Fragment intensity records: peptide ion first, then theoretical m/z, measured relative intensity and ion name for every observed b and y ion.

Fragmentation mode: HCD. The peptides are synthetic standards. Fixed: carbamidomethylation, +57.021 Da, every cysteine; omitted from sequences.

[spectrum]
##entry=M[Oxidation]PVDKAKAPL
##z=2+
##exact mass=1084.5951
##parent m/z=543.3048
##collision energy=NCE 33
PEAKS
- 229.155;100 "y2"
- 245.095;7 "b2"
- 300.192;11 "y3"
- 344.164;7 "b3"
- 421.261;2 "y8²⁺"
- 428.287;3 "y4"
- 429.231;3 "b8²⁺"
- 459.191;2 "b4"
- 469.787;10 "y9²⁺"
- 477.758;4 "b9²⁺"
- 499.324;6 "y5"
- 587.286;2 "b5"
- 627.419;4 "y6"
- 658.323;5 "b6"
- 742.446;8 "y7"
- 786.418;5 "b7"
- 841.514;5 "y8"
- 857.455;13 "b8"
- 938.567;4 "y9"

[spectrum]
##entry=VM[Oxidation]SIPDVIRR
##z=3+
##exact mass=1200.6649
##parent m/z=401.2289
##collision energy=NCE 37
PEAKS
- 175.119;42 "y1"
- 222.656;2 "y3²⁺"
- 247.111;5 "b2"
- 272.190;58 "y4²⁺"
- 329.703;5 "y5²⁺"
- 331.220;2 "y2"
- 334.143;2 "b3"
- 378.230;100 "y6²⁺"
- 434.772;8 "y7²⁺"
- 444.304;3 "y3"
- 478.288;9 "y8²⁺"
- 543.373;8 "y4"
- 551.805;2 "y9²⁺"
- 658.399;5 "y5"
- 755.452;26 "y6"

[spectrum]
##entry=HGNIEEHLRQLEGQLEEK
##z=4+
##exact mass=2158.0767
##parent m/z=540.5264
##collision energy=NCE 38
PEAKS
- 147.113;85 "y1"
- 195.088;88 "b2"
- 259.645;3 "y4²⁺"
- 276.155;74 "y2"
- 309.131;96 "b3"
- 323.674;4 "y5²⁺"
- 362.853;12 "b9³⁺"
- 405.198;28 "y3"
- 405.539;41 "b10³⁺"
- 409.183;32 "b7²⁺"
- 422.215;100 "b4"
- 443.234;12 "b11³⁺"
- 465.725;8 "b8²⁺"
- 473.248;4 "y8²⁺"
- 486.248;26 "b12³⁺"
- 493.935;12 "y12³⁺"
- 505.255;40 "b13³⁺"
- 518.282;50 "y4"
- 537.277;6 "y9²⁺"
- 543.776;41 "b9²⁺"
- 547.941;23 "b14³⁺"
- 551.257;65 "b5"
- 607.805;54 "b10²⁺"
- 615.328;12 "y10²⁺"
- 646.341;13 "y5"
- 664.347;36 "b11²⁺"
- 671.870;32 "y11²⁺"
- 680.300;54 "b6"
- 703.362;50 "y6"
- 728.868;44 "b12²⁺"
- 740.399;27 "y12²⁺"
- 757.379;63 "b13²⁺"
- 804.921;12 "y13²⁺"
- 817.359;10 "b7"
- 821.408;83 "b14²⁺"
- 832.405;14 "y7"
- 869.442;14 "y14²⁺"
- 877.950;4 "b15²⁺"
- 930.443;6 "b8"
- 945.489;6 "y8"

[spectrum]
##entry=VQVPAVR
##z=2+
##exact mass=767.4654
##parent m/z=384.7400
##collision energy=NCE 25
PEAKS
- 175.119;5 "y1"
- 221.642;7 "y4²⁺"
- 228.134;77 "b2"
- 271.176;2 "y5²⁺"
- 327.203;9 "b3"
- 345.224;1 "y3"
- 442.277;100 "y4"
- 541.346;79 "y5"
- 669.404;13 "y6"

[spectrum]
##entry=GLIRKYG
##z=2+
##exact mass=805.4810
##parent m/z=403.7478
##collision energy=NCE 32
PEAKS
- 171.113;9 "b2"
- 239.103;14 "y2"
- 284.197;2 "b3"
- 318.695;13 "y5²⁺"
- 366.232;20 "b6²⁺"
- 367.198;7 "y3"
- 375.237;20 "y6²⁺"
- 440.298;9 "b4"
- 523.299;29 "y4"
- 568.393;46 "b5"
- 636.383;100 "y5"
- 749.467;1 "y6"

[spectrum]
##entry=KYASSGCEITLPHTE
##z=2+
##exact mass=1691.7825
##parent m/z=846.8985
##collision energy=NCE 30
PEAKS
- 148.060;6 "y1"
- 249.108;4 "y2"
- 292.166;10 "b2"
- 363.203;10 "b3"
- 386.167;20 "y3"
- 450.235;5 "b4"
- 483.220;100 "y4"
- 596.304;12 "y5"
- 697.352;9 "y6"
- 722.848;17 "b13²⁺"
- 773.372;13 "b14²⁺"
- 810.436;10 "y7"
- 883.361;8 "b8"
- 996.445;11 "b9"
- 1097.493;9 "b10"
- 1210.577;36 "b11"
- 1330.594;7 "y12"
- 1401.631;6 "y13"

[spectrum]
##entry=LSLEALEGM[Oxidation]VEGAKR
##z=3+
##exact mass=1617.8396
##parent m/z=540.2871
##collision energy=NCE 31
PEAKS
- 175.119;19 "y1"
- 201.123;50 "b2"
- 216.140;2 "y4²⁺"
- 303.214;6 "y2"
- 314.207;2 "b3"
- 431.272;24 "y4"
- 432.224;25 "y8²⁺"
- 443.250;4 "b4"
- 496.745;41 "y9²⁺"
- 514.287;6 "b5"
- 553.287;50 "y10²⁺"
- 560.315;25 "y5"
- 588.806;100 "y11²⁺"
- 653.327;75 "y12²⁺"
- 659.383;20 "y6"
- 709.869;58 "y13²⁺"
- 753.385;69 "y14²⁺"
- 806.419;7 "y7"
- 863.440;44 "y8"
- 992.483;31 "y9"
- 1105.567;10 "y10"
- 1176.604;5 "y11"

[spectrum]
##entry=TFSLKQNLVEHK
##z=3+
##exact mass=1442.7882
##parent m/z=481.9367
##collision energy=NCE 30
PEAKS
- 147.113;8 "y1"
- 207.111;1 "y3²⁺"
- 249.123;17 "b2"
- 284.172;19 "y2"
- 336.155;3 "b3"
- 413.214;10 "y3"
- 498.285;31 "y8²⁺"
- 512.283;18 "y4"
- 554.827;10 "y9²⁺"
- 580.819;4 "b10²⁺"
- 598.343;100 "y10²⁺"
- 625.367;8 "y5"
- 671.878;18 "y11²⁺"
- 739.410;13 "y6"
- 819.436;5 "b7"
- 867.468;18 "y7"
- 995.563;9 "y8"